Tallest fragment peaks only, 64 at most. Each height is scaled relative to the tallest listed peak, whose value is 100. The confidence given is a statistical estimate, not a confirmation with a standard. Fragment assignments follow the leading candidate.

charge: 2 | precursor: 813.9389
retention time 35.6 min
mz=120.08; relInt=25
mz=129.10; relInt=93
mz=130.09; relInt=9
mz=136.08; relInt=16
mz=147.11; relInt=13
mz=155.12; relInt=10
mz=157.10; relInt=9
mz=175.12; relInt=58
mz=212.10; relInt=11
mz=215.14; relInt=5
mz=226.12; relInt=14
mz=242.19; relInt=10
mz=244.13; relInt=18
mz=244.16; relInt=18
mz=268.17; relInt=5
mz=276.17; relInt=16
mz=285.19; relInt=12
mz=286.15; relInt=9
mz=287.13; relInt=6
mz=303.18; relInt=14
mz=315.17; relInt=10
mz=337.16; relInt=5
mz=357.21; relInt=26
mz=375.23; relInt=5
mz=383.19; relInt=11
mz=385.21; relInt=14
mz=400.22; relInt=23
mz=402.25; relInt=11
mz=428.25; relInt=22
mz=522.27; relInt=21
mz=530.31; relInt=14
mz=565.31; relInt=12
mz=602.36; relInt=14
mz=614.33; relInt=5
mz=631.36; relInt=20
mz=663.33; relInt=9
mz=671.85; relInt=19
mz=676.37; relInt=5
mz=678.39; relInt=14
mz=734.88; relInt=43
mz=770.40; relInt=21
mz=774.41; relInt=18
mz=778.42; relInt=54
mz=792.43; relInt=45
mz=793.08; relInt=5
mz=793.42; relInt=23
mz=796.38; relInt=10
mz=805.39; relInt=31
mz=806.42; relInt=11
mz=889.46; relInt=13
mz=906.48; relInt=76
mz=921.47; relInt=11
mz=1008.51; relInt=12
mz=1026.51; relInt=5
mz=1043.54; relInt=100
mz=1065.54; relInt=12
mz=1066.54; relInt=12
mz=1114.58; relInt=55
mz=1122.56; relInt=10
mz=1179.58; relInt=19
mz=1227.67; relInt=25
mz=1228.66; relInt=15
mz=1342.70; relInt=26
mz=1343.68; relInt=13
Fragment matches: imm(F) 120.08 | a1 129.10 | b1 157.10 | y1 175.12 | KD internal 244.13 | b2-NH3 268.17 | b2 285.19 | y2-NH3 286.15 | y2 303.18 | KDL internal 357.21 | b3-NH3 383.19 | b3 400.22 | y3 402.25 | KDLA internal 428.25 | y8++ 522.27 | y4 530.31 | y10++ 614.33 | y5 631.36 | y11-NH3++ 663.33 | y11++ 671.85 | y6 778.42 | y7-NH3 889.46 | y7 906.48 | y8-NH3 1026.51 | y8 1043.54 | y9 1114.58 | y10 1227.67 | y11 1342.70
Candidate: [+43.0058]-IKDLAHQFTQVQR
Certainty: confident
Mods: carbamylation on the N-terminus; Chemical formula: C71H115N23O21; Calculated mass: 1625.8638 Da; Matched intensity: 60%; Bonds covered: 12 of 12; Taxon: Homo sapiens

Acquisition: The sample material stems from Homo sapiens. enzyme=trypsin. Fragmentation by HCD.